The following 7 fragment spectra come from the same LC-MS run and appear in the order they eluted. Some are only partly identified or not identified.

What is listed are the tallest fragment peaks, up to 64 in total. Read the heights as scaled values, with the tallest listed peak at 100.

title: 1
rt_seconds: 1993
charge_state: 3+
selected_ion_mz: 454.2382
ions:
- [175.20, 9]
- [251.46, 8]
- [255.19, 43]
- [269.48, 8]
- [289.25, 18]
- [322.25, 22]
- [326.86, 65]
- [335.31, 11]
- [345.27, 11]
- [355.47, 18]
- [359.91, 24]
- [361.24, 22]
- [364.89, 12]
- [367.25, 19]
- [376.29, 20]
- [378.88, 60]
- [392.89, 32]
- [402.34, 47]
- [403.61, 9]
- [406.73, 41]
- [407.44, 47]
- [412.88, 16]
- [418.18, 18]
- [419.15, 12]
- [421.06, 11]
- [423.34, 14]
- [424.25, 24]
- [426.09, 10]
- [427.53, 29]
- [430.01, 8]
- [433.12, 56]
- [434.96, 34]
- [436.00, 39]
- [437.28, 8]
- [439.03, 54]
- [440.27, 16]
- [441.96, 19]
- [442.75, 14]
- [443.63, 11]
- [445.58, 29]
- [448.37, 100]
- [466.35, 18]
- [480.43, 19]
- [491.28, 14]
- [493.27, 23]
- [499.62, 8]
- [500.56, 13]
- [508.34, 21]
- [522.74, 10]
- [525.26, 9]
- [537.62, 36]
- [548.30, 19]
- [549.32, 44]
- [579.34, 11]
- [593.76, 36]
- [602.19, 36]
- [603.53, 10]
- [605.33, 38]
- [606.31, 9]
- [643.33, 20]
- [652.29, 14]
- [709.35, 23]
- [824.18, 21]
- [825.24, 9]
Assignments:
m/z 175.20: y1 +R
m/z 289.25: y2 +N
m/z 402.34: y3 +I
m/z 549.32: y4 +F
m/z 709.35: y5 +C[Carbamidomethyl]
m/z 355.47: y5(2+)
m/z 412.88: y6(2+) +N[Deamidated]
m/z 367.25: b1 +[TMT6plex]-H
m/z 424.25: b2 +G
m/z 652.29: b4 +IN[Deamidated]
m/z 326.86: b4(2+)
m/z 406.73: b5(2+) +C[Carbamidomethyl]
m/z 480.43: b6(2+) +F
m/z 593.76: b8(2+) +IN
m/z 448.37: precursor-H2O(3+)
Ranking: {"[TMT6plex]-HGIN[Deamidated]C[Carbamidomethyl]FINR": 0.98}
Modifications: a TMT 6/10/11-plex tag on the N-terminus, deamidation on N4 and carbamidomethylation on C5; Backbone bonds with an ion: 8 of 8

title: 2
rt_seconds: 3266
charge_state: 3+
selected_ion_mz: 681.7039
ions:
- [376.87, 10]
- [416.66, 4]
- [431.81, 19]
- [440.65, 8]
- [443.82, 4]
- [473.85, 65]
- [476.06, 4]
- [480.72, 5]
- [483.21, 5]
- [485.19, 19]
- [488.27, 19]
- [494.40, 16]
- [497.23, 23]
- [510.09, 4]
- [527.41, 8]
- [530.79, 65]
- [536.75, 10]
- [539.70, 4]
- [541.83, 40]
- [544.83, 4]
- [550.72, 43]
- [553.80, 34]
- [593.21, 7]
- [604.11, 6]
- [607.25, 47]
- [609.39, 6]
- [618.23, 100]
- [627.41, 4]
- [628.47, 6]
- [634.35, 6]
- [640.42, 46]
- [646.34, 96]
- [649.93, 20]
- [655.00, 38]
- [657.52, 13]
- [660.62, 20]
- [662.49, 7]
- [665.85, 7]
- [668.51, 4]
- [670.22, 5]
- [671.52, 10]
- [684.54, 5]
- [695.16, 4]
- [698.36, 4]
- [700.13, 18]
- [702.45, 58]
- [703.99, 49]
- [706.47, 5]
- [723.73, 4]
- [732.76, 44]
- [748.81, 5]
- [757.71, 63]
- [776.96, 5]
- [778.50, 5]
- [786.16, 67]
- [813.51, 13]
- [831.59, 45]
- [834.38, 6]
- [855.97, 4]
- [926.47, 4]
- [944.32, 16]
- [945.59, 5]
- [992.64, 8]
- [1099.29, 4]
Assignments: no ion series assigned
Ranking: no peptide assigned

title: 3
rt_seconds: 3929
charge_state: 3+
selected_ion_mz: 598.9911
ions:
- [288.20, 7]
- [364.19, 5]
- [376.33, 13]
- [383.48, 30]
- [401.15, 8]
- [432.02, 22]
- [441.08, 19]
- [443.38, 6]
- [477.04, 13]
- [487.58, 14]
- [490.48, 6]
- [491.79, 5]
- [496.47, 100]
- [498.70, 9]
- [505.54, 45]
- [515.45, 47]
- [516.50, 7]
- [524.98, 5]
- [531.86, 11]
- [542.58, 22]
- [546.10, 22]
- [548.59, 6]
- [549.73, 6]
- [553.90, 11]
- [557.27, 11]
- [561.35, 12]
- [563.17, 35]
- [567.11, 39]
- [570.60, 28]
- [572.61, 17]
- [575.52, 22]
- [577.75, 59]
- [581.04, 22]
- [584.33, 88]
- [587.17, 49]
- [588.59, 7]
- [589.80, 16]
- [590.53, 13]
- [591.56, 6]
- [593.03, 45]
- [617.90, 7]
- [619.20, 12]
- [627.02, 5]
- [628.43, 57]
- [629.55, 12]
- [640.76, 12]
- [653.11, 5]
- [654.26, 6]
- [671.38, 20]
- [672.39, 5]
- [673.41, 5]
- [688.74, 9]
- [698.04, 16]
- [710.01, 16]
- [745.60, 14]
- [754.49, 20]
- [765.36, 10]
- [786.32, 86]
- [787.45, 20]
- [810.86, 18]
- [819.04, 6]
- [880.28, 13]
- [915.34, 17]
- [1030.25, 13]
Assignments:
m/z 288.20: y2 +IR
m/z 401.15: y3 +I
m/z 515.45: y4 +N
m/z 628.43: y5 +I
m/z 765.36: y6 +H
m/z 383.48: y6(2+)
m/z 441.08: y7(2+) +N[Deamidated]
m/z 505.54: y8(2+) +E
m/z 563.17: y9(2+) +D
m/z 443.38: b2 +[TMT6plex]-VN
m/z 671.38: b4 +VE
m/z 786.32: b5 +D
m/z 915.34: b6 +E
m/z 584.33: b8(2+) +N[Deamidated]H
m/z 640.76: b9(2+) +I
m/z 698.04: b10(2+) +N
m/z 754.49: b11(2+) +I
m/z 810.86: b12(2+) +I
m/z 575.52: b8-H2O(2+)
m/z 745.60: b11-H2O(2+)
m/z 593.03: precursor-H2O(3+)
m/z 516.50: y4 13C
m/z 629.55: y5 13C
m/z 672.39: b4 13C
m/z 787.45: b5 13C
Ranking: {"[TMT6plex]-VNVEDEN[Deamidated]HINIIR": 0.99}
Modifications: a TMT 6/10/11-plex tag on the N-terminus and deamidation on N7; Backbone bonds with an ion: 10 of 12

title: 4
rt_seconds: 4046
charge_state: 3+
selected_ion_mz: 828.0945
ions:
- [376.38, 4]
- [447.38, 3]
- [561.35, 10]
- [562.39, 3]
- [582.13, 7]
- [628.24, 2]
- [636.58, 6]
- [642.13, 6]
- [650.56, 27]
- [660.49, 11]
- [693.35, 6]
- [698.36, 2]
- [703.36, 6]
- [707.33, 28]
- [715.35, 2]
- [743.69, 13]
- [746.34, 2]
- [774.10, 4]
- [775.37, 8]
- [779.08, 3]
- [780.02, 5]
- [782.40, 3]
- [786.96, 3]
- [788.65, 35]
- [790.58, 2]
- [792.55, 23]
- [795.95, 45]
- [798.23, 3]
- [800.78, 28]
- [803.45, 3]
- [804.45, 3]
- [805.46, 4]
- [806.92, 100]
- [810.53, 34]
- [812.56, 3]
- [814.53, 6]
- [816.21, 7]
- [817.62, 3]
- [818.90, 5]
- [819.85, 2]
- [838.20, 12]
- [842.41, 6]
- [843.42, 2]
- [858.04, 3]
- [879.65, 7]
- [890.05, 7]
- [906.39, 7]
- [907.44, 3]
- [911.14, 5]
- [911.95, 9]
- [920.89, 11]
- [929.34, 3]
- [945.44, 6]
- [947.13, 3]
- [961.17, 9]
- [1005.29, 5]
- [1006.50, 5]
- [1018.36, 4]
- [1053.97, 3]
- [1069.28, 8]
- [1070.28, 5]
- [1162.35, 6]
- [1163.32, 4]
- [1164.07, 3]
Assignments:
m/z 447.38: y2 +AK[TMT6plex]
m/z 561.35: y3 +N
m/z 906.39: y6 +VM[Oxidation]V
m/z 890.05: y13(2+)
m/z 703.36: b4
m/z 1162.35: b8
m/z 650.56: b9(2+) +H
m/z 788.65: b11(2+) +LY
m/z 838.20: b12(2+) +V
m/z 961.17: b14(2+) +M[Oxidation]V
m/z 660.49: y4 or y9(2+)
m/z 707.33: b10(2+) or y16-H2O(3+)
m/z 562.39: y3 13C
m/z 907.44: y6 13C
m/z 1163.32: b8 13C
Ranking: {"[TMT6plex]-DRSDC[Carbamidomethyl]LGEHLYVM[Oxidation]VNAK[TMT6plex] isolated at M+1": 0.99}
Modifications: a TMT 6/10/11-plex tag on the N-terminus, carbamidomethylation on C5, oxidation on M13 and a TMT 6/10/11-plex tag on K17; Backbone bonds with an ion: 7 of 16

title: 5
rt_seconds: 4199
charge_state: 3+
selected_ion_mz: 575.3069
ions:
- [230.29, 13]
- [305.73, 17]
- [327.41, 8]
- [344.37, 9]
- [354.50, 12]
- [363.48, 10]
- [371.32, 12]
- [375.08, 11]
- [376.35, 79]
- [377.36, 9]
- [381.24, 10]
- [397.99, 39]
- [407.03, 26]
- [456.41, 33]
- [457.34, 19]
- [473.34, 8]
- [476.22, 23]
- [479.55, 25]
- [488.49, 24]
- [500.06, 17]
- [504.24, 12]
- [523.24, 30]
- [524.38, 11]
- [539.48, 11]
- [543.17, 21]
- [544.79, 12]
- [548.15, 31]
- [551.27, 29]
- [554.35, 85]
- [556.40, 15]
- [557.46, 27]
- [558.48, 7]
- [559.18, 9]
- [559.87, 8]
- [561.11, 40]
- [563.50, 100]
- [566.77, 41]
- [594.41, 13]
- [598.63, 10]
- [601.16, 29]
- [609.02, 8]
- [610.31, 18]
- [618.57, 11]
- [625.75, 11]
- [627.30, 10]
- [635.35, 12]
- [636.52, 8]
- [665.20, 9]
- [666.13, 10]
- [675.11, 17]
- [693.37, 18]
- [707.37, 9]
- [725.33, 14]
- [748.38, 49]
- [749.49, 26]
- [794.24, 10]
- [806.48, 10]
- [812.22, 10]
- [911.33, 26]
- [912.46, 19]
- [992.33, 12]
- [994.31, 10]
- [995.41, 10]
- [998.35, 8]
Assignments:
m/z 376.35: y1 +K[TMT6plex]
m/z 523.24: y2 +M[Oxidation]
m/z 610.31: y3 +S
m/z 305.73: y3(2+)
m/z 725.33: y4 +D
m/z 488.49: y6(2+) +YS
m/z 544.79: y7(2+) +L
m/z 635.35: b3 +[TMT6plex]-EYI
m/z 748.38: b4 +L
m/z 456.41: b5(2+) +Y
m/z 557.46: b7(2+) +SD
m/z 504.24: b2-H2O
m/z 548.15: b7-H2O(2+)
m/z 377.36: y1 13C
m/z 524.38: y2 13C
m/z 749.49: b4 13C
Ranking: {"[TMT6plex]-EYILYSDSM[Oxidation]K[TMT6plex] isolated at M+1": 0.99}
Modifications: a TMT 6/10/11-plex tag on the N-terminus, oxidation on M9 and a TMT 6/10/11-plex tag on K10; Backbone bonds with an ion: 7 of 9

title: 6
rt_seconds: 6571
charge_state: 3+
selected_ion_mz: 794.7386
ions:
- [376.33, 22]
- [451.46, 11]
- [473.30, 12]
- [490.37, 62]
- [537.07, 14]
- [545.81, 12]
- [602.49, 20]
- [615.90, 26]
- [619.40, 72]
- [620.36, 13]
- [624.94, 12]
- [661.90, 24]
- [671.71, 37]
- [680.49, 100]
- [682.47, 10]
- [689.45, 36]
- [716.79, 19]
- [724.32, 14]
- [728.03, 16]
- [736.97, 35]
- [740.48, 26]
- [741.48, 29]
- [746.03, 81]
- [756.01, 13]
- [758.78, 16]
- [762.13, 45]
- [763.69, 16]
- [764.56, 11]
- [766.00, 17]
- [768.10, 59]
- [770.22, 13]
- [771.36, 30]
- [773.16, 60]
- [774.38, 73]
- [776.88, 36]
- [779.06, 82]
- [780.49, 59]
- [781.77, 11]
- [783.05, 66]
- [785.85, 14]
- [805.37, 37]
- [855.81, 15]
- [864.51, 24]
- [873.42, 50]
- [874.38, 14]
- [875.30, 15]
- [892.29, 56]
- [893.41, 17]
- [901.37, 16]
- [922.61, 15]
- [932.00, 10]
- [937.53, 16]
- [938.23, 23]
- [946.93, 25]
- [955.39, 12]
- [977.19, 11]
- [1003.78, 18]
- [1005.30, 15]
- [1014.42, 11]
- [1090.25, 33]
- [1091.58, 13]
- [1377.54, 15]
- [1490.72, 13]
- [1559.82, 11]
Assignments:
m/z 376.33: y1 +K[TMT6plex]
m/z 490.37: y2 +N
m/z 619.40: y3 +E
m/z 805.37: y4 +W
m/z 892.29: y5 +S
m/z 1005.30: y6 +I
m/z 762.13: b4
m/z 977.19: b6 +NT
m/z 1090.25: b7 +L
m/z 624.94: b9(2+) +GT
m/z 1377.54: b10 +E
m/z 689.45: b10(2+)
m/z 1490.72: b11 +I
m/z 746.03: b11(2+)
m/z 946.93: b14(2+) +SWE
m/z 1003.78: b15(2+) +N
m/z 875.30: y5-NH3
m/z 615.90: b9-H2O(2+)
m/z 680.49: b10-H2O(2+)
m/z 736.97: b11-H2O(2+)
m/z 780.49: b12-H2O(2+)
m/z 873.42: b13-H2O(2+)
m/z 620.36: y3 13C
m/z 893.41: y5 13C
Ranking: {"[TMT6plex]-W[Oxidation]NTDNTLGTEISWENK[TMT6plex]": 0.65}

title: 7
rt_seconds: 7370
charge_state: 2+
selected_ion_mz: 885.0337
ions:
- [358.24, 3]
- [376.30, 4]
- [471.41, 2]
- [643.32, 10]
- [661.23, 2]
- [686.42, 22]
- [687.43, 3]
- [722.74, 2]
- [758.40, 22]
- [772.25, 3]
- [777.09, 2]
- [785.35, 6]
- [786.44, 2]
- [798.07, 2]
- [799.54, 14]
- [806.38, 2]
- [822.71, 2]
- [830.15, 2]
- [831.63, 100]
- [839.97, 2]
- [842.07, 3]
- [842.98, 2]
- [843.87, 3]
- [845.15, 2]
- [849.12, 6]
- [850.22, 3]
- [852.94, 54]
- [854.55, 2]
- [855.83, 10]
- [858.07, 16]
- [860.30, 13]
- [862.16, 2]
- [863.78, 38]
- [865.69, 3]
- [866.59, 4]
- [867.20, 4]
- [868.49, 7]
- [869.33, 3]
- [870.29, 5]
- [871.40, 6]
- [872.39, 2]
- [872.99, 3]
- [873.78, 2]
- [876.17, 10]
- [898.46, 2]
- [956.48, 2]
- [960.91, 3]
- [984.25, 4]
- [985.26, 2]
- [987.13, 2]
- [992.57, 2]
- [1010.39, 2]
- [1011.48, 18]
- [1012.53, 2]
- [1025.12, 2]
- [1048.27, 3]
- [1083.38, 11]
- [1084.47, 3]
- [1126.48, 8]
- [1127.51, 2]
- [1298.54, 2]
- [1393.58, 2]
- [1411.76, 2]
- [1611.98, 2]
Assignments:
m/z 376.30: y1 +K[TMT6plex]
m/z 686.42: y5
m/z 785.35: y6 +V
m/z 898.46: y7 +I
m/z 1011.48: y8 +L
m/z 1126.48: y9 +N[Deamidated]
m/z 643.32: b4
m/z 758.40: b5 +N[Deamidated]
m/z 871.40: b6 +L
m/z 984.25: b7 +I
m/z 1083.38: b8 +V
m/z 876.17: precursor-H2O(2+)
m/z 687.43: y5 13C
m/z 786.44: y6 13C
m/z 872.39: b6 13C
m/z 985.26: b7 13C
m/z 1012.53: y8 13C
m/z 1084.47: b8 13C
m/z 1127.51: y9 13C
Ranking: {"[TMT6plex]-QIGDN[Deamidated]LIVPGGVK[TMT6plex]": 0.99}
Modifications: a TMT 6/10/11-plex tag on the N-terminus, deamidation on N5 and a TMT 6/10/11-plex tag on K13; Backbone bonds with an ion: 6 of 12

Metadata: The sample originates from Homo sapiens. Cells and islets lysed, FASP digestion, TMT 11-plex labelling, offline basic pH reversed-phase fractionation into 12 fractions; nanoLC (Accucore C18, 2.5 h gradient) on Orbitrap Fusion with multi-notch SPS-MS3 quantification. Experimental condition: run type: fraction series; material: hiPSC-derived pancreatic endocrine cells and adult pancreatic islets (mixed in TMT pool); extract: basic pH reversed-phase peptide fraction. The sample was digested using trypsin. Acquired on Orbitrap Fusion with CID. The fragment scans are low resolution (about ±0.5 m/z).